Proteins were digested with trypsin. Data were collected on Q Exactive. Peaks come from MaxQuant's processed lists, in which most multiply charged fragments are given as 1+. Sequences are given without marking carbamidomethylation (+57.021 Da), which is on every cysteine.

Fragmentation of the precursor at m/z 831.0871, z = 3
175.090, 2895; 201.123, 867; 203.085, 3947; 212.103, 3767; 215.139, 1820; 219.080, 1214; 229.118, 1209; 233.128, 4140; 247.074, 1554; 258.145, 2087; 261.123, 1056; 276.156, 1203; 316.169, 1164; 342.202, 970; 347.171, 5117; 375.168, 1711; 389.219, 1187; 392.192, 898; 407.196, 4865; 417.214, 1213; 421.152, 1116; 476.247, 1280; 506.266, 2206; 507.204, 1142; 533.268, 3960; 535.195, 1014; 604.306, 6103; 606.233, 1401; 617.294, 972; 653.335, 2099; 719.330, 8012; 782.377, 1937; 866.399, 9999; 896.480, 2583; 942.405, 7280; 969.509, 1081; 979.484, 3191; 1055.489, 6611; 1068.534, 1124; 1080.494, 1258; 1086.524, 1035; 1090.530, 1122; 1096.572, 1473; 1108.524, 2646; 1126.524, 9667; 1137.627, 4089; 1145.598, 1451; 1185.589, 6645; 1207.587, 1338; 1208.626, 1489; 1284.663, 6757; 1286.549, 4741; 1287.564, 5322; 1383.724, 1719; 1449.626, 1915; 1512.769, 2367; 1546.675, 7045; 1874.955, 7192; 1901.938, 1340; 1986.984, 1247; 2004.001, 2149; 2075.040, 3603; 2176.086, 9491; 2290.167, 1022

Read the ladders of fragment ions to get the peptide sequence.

The precursor's neutral mass is 2490.239 Da, given m/z 831.0871 and charge 3+.

y ladder as read from the C-terminus, with water plus a proton (19.018) as the base:
y ion 389.219: +370.201 = an unresolved gap
y ion 476.247: +87.028 = S
y ion 533.268: +57.021 = G
y ion 604.306: +71.038 = A
y ion 719.330: +115.024 = D
y ion 866.399: +147.069 = F
y ion 979.484: +113.085 = L/I
y ion 1108.524: +129.040 = E
y ion 1207.587: +99.063 = V
y ion 1874.955: +667.368 = an unresolved gap
y ion 2004.001: +129.046 = E
y ion 2075.040: +71.039 = A
y ion 2176.086: +101.046 = T
Spacing between the final y ion and MH+: 315.16 = an unresolved gap

The b ladder begins at 1.007 (a proton) and is read from the N-terminus:
b2 203.085: +202.078 = a gap that may be A + M, or D + S, or T + T (this step gives no order)
b3 316.169: +113.084 = L/I
b4 417.214: +101.045 = T
b6 617.294: +200.080 = a gap that may be A + E (this step gives no order)
b ion 1086.524: +469.230 = an unresolved gap
b ion 1185.589: +99.065 = V
b ion 1284.663: +99.074 = V
b ion 1383.724: +99.061 = V
b ion 1512.769: +129.045 = E

Together the steps give [202.078]LTAE[469.230]VVVELFDAGS[370.201], with each open stretch written as its mass. Read L as L or I.

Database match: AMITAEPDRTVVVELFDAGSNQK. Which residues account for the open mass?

Gap 202.078 -> AM (202.078)
Gap 469.230 -> PDRT (469.228)
Gap 370.201 -> NQK (370.196)
The peptide's calculated mass is 2490.242 Da.

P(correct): 99%
Peak labels:
| m/z | ion |
|---|---|
| 866.399 | y8 |
| 2176.086 | y20 |
| 719.330 | y7 |
| 1874.955 | y17 |
| 1284.663 | b12 |
| 1185.589 | b11 |
| 604.306 | y6 |
| 533.268 | y5 |
| 203.085 | b2 |
| 2075.040 | y19 |
| 979.484 | y9 |
| 175.090 | a2 |
| 1108.524 | y10 |
| 1512.769 | b14 |
| 2004.001 | y18 |
| 258.145 | y2-NH3 |
| 215.139 | int(IT) |
| 1383.724 | b13 |
| 1207.587 | y11 |
| 476.247 | y4 |
| 1986.984 | y18-NH3 |
| 417.214 | b4 |
| 229.118 | int(VE) |
| 389.219 | y3 |
| 316.169 | b3 |
| 1086.524 | b10 |
| 617.294 | b6 |
| 342.202 | int(VEL) |
| 201.123 | int(TV) |